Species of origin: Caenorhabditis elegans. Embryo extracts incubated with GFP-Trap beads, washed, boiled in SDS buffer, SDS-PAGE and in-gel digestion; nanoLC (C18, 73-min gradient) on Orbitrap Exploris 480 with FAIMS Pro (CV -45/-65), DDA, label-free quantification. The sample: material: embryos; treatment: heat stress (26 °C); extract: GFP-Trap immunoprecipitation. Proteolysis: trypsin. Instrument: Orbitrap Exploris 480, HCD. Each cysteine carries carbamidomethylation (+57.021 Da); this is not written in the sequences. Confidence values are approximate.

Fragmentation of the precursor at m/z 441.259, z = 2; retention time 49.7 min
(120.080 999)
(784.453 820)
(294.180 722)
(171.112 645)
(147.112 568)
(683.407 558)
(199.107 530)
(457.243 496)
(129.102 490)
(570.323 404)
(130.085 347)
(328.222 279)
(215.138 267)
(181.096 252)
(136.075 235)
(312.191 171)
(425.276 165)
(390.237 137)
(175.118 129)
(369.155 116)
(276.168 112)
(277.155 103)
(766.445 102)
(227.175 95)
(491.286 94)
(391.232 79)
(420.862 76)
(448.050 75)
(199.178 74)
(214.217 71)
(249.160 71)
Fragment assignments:
mz,ion
120.080,F immonium
129.102,y1-H2O
130.085,y1-NH3
136.075,Y immonium
147.112,y1
171.112,a2
181.096,b2-H2O
199.107,b2
199.178,int IL-CO
215.138,int TI
227.175,int IL
276.168,y2-H2O
277.155,y2-NH3
294.180,y2
312.191,b3
328.222,int TIL
390.237,int ILY
425.276,b4
457.243,y3
491.286,int TILY
570.323,y4
683.407,y5
766.445,y6-H2O
784.453,y6
Possible identities:
1) PTILYFK (prob. 99%)
Mods: none; Calculated monoisotopic mass: 880.5058 Da; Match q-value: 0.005; Source protein: Protein disulfide-isomerase 1 (pdi-1, Q17967); Location: 99-105; Precursor neutral mass: 880.503 Da